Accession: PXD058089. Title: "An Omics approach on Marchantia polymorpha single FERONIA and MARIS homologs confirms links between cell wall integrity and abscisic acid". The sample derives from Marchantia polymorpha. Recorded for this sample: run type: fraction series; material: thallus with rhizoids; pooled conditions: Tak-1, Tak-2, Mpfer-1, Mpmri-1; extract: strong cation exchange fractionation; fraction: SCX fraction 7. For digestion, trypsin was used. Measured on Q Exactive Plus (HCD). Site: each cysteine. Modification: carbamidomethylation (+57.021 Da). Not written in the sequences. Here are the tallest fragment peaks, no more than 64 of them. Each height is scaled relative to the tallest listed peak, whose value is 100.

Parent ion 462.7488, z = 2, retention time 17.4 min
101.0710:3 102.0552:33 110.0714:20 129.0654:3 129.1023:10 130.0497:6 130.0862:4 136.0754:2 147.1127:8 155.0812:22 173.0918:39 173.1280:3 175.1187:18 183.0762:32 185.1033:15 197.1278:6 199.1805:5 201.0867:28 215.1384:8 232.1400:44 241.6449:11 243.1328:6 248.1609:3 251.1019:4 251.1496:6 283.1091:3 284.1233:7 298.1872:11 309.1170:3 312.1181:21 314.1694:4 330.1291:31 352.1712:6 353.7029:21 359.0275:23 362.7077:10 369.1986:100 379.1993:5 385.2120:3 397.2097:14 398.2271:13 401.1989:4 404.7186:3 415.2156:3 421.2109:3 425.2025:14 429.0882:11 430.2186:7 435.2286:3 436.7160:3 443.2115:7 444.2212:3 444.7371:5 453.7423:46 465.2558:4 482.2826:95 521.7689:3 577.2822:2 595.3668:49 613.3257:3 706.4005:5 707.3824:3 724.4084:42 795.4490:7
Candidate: EAEIIHGR
Assignment confidence: very strong
PTMs: none | Molecular formula: C39H65N13O13 | Calculated mass: 923.4825 Da | Explained intensity: 78% | Precursor neutral mass: 923.483 Da
Annotated peaks: 175.1187: y1, 232.1400: y2, 369.1986: y3, 482.2826: y4, 241.6449: y4++, 595.3668: y5, 298.1872: y5++, 724.4084: y6, 362.7077: y6++, 795.4490: y7, 398.2271: y7++, 201.0867: b2, 330.1291: b3, 443.2115: b4, 352.1712: y3-NH3, 465.2558: y4-NH3, 706.4005: y6-H2O, 707.3824: y6-NH3, 353.7029: y6-H2O++, 183.0762: b2-H2O, 312.1181: b3-H2O, 425.2025: b4-H2O, 102.0552: a1, 173.0918: a2, 415.2156: a4, 453.7423: p-H2O++, 215.1384: internal EI-CO, 243.1328: internal EI, 251.1496: internal IH, 314.1694: internal AEI, 110.0714: Imm-H